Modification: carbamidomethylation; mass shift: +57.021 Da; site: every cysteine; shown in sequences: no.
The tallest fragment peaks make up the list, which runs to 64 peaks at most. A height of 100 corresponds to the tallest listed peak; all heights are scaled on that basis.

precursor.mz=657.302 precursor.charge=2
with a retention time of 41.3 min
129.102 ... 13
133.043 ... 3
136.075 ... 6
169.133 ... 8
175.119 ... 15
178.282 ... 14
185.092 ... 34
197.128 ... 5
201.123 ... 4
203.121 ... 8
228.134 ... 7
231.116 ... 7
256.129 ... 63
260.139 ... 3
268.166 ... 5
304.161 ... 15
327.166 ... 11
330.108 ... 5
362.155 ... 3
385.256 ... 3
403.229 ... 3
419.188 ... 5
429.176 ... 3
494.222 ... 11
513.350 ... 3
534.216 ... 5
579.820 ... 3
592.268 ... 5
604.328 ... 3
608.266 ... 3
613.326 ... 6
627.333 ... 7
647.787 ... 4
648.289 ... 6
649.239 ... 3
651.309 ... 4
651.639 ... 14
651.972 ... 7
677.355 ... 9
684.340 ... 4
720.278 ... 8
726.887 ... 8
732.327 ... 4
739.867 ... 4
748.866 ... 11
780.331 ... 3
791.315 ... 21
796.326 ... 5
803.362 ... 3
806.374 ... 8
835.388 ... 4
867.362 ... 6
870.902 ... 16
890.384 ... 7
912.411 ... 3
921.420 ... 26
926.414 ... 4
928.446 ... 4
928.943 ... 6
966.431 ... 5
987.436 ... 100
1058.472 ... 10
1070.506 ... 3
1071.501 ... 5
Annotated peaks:
175.12: y1
304.16: y2
419.19: y3
534.22: y4
649.24: y5
720.28: y6
791.32: y7
890.38: y8
987.44: y9
494.22: y9++
1058.47: y10
185.09: b2
256.13: b3
327.17: b4
592.27: y12-NH3++
228.13: a3
169.13: int(PV-CO)
197.13: int(PV)
268.17: int(APV)
Best candidate: [Acetyl]-AAAAPVAADDDER
Est. probability: 0.99
PTMs: acetylation on the N-terminus; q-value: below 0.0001; From protein: Rab GTPase-binding effector protein 2 (RABEP2, Q9H5N1); Neutral mass: 1312.589 Da; Residues the ladder does not order: A1-A2

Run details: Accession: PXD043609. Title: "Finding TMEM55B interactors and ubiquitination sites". The material is from Homo sapiens. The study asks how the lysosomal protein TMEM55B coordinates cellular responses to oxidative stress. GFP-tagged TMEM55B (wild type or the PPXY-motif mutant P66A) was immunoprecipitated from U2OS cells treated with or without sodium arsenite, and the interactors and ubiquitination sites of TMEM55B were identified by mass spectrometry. The digest was prepared with trypsin. The measurements used Orbitrap Fusion Lumos as the mass spectrometer and HCD for fragmentation.